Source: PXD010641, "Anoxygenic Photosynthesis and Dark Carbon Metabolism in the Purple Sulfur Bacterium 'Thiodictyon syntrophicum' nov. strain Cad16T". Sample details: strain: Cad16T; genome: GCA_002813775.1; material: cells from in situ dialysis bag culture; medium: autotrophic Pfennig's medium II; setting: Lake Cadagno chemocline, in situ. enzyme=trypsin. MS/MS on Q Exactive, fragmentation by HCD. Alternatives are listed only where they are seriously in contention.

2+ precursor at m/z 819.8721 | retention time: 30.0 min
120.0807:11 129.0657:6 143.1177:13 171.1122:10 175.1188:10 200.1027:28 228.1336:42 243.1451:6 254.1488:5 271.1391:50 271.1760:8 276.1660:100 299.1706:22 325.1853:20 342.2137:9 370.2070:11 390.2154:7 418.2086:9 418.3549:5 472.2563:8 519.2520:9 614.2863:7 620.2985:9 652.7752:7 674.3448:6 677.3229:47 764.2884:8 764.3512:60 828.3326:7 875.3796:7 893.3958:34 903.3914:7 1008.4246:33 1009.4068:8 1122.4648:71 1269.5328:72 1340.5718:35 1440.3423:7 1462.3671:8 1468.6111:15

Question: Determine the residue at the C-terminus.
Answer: Arginine (R).

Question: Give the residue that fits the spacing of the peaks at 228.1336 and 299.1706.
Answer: Subtraction gives 71.0370, which matches the residue mass of alanine (A) (71.0371).

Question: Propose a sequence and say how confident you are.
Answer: VAGAAFNDESGTAGDTR [99%]

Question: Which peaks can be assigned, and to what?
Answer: 120.0807 is immonium F | 129.0657 is internal-AG | 143.1177 is a2 | 171.1122 is b2 | 175.1188 is y1 | 200.1027 is internal-AGA | 228.1336 is b3 | 271.1391 is internal-AGAA | 271.1760 is a4 | 276.1660 is y2 | 299.1706 is b4 | 342.2137 is a5 | 370.2070 is b5 | 519.2520 is y5 | 614.2863 is b7-NH3 | 620.2985 is y6 | 677.3229 is y7 | 764.3512 is y8 | 875.3796 is b9 | 893.3958 is y9 | 1008.4246 is y10 | 1122.4648 is y11 | 1269.5328 is y12 | 1340.5718 is y13

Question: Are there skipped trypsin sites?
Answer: The peptide contains none.

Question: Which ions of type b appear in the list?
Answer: b2, b3, b4, b5 and b9.